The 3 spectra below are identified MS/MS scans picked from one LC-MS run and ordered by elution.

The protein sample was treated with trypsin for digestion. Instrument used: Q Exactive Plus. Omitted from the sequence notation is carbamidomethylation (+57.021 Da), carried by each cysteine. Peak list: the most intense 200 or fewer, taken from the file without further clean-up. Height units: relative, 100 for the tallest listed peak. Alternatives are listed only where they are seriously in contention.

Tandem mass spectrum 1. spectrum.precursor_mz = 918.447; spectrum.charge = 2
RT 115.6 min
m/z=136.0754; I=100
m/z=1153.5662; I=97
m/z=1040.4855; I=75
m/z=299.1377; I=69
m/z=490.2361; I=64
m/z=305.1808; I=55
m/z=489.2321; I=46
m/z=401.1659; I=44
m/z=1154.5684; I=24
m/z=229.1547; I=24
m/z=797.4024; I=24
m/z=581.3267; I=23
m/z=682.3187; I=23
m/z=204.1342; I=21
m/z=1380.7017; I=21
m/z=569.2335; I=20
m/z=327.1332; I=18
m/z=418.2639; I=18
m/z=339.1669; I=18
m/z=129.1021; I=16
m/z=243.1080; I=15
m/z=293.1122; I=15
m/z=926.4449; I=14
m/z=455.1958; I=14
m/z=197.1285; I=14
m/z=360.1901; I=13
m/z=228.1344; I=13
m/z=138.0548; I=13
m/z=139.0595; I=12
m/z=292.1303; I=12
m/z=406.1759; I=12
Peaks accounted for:
204.13 y_2
305.18 y_3
418.26 y_4
581.33 y_5
797.40 y_7
926.44 y_8
1040.49 y_9
1153.57 y_10
1380.70 y_12
327.13 b_2
455.20 b_3
569.23 b_4
682.32 b_5
129.10 y_1-H2O
299.14 a_2
228.13 int(NI)
243.11 int(QN)
292.13 int(YQ)
293.11 int(EY)
136.08 imm(Y)
1154.57 y_10 13C
Interpretation: YYQNIINESEYLTGK isolated at M+1
Probability correct: 0.99

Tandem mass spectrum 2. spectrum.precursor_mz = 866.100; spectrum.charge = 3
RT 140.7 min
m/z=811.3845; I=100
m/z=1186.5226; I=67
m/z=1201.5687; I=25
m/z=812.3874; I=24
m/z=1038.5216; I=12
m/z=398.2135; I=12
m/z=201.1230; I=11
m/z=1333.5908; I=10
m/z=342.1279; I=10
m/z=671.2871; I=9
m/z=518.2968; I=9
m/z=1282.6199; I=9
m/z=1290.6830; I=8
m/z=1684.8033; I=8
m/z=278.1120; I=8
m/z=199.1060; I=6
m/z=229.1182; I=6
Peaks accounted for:
398.21 y_3
811.38 y_7
1038.52 y_9
1201.57 y_10
1684.80 y_14
1282.62 b_11
201.12 int(LS)
278.11 int(YN)
342.13 int(PED)
671.29 int(PEDELS)
812.39 y_7 13C
Interpretation: LKPEDELSPSWIYNLPGMQHNK
Probability correct: 0.90

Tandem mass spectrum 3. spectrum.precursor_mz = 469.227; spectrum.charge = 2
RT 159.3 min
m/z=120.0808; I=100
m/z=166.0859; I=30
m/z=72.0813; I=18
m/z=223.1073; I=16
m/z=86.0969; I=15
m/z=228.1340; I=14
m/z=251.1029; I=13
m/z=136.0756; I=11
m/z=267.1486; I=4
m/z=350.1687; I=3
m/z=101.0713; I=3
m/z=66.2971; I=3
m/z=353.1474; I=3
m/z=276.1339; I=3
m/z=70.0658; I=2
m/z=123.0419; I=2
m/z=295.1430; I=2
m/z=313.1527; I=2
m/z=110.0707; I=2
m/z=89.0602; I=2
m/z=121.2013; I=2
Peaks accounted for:
166.09 y_1
313.15 y_2
251.10 b_2
350.17 b_3
295.14 y_2-H2O
223.11 a_2
228.13 int(VQ)
276.13 int(QF)
72.08 imm(V)
101.07 imm(Q)
120.08 imm(F)
136.08 imm(Y)
Interpretation: SYVQFFF
Probability correct: 0.90